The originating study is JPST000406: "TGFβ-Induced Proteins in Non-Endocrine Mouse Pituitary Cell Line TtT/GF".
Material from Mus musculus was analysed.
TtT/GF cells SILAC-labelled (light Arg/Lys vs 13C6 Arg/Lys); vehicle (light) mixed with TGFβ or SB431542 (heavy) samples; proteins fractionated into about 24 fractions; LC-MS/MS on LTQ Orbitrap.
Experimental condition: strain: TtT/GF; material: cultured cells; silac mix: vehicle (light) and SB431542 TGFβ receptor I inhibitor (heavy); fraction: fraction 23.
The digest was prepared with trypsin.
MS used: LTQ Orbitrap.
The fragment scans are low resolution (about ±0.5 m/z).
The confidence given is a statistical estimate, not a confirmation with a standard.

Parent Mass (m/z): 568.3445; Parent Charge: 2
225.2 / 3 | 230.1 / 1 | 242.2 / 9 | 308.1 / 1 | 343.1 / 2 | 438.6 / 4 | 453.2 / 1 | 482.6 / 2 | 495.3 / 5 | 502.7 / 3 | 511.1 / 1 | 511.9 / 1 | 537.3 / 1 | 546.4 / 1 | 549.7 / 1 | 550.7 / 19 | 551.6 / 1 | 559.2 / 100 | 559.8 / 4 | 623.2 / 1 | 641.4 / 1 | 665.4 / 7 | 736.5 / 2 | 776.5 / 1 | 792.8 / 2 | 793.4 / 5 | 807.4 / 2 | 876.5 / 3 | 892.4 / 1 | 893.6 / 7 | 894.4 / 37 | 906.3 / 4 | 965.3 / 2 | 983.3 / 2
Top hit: KAEAPPAKVPK
Certainty: 85%
Modified residues: none | Precursor error: -1.4 ppm | Matched intensity: 48% | Backbone bonds with an ion: 3 of 10 | Protein match: Titin (Ttn, A2ASS6) | Residues: 11222-11232 | Residues the ladder does not order: K1-E3, A4-A7, V9-K11
Ion assignments: 559.2 (parent-H2O++) | 665.4 (b7) | 793.4 (b8) | 807.4 (y8)